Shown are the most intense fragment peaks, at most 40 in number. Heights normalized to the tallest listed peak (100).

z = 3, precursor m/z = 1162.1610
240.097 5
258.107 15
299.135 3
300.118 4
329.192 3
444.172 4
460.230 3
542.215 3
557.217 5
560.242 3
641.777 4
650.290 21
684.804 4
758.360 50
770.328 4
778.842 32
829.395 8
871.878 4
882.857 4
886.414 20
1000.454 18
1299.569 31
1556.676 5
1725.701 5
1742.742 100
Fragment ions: no ion series assigned
Interpretation: none found
Precursor neutral mass: 3483.461 Da

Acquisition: Material from Homo sapiens was analysed. Conditions of this sample: material: skin, hip. Proteins were cut into peptides with trypsin. The data come from LTQ Orbitrap Velos.